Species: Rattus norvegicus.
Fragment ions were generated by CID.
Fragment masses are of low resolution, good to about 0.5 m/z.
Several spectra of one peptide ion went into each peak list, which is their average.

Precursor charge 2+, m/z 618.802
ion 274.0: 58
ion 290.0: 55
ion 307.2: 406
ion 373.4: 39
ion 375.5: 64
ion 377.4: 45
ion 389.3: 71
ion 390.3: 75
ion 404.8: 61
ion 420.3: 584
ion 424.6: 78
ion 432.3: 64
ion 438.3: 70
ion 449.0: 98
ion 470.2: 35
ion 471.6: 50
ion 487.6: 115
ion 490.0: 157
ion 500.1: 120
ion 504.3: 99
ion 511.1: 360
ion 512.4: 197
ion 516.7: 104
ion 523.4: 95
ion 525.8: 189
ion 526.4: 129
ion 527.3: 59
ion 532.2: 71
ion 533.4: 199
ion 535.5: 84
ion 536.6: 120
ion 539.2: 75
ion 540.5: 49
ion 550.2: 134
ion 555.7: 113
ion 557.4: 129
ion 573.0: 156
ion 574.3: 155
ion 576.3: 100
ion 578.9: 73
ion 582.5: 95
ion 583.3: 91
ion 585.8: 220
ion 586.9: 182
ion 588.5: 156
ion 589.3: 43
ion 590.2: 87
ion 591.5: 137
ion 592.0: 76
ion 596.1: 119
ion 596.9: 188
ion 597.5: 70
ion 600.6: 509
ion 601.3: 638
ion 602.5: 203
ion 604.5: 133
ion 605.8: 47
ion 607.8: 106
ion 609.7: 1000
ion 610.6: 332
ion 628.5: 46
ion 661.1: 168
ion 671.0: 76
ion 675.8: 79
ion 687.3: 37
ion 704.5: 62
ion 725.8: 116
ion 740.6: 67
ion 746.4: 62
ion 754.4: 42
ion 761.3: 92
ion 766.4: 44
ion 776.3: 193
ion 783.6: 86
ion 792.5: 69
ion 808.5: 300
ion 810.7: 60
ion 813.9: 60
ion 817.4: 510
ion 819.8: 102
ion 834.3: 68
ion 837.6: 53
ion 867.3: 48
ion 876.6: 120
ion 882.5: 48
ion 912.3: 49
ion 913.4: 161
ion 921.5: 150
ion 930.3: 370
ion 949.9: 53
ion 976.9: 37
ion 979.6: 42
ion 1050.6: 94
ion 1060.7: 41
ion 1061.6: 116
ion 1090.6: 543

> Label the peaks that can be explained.
609.7	prec-H2O^2
420.3	y3
1090.6	b9
817.4	b7
307.2	y2
808.5	y6
533.4	y4
525.8	y8^2
913.4	b8-NH3
921.5	y7
576.3	b5
1050.6	y8
404.8	y6^2
687.3	b6-NH3

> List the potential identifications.
  GEELM(ox)QILC(cam)K 99%